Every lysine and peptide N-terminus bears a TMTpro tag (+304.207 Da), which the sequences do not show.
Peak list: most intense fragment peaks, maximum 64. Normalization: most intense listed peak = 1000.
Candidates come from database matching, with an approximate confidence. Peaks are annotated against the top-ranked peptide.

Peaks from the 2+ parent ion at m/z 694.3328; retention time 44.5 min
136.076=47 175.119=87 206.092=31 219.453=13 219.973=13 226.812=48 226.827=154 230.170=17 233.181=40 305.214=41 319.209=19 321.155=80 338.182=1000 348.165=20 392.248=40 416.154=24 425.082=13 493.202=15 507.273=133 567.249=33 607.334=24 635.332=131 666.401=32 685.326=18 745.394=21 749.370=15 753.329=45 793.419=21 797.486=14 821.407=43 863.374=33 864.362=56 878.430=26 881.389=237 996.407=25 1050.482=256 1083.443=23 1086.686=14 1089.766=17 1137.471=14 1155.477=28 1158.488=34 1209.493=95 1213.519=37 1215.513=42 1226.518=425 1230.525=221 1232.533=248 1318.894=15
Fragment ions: 136.076 is Imm-Y, 175.119 is y1, 305.214 is whole tag, 321.155 is y2-NH3, 338.182 is y2, 392.248 is b1, 416.154 is internal-WGGD, 493.202 is y4-NH3, 507.273 is b2, 567.249 is y5, 607.334 is a3, 635.332 is b3, 685.326 is precursor-H2O(2+), 753.329 is y6, 793.419 is a4, 821.407 is b4, 863.374 is y7-H2O, 864.362 is y7-NH3, 878.430 is b5, 881.389 is y7, 996.407 is y8, 1050.482 is b7
Candidate: SDQWGGDYR
Estimated probability: 0.99
Modifications: only the fixed ones
Monoisotopic mass: 1386.6489 Da
Backbone bonds with an ion: 7 of 8
Measured neutral mass: 1386.651 Da

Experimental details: Digestion of the proteins employed trypsin. Instrument: Orbitrap Fusion Lumos.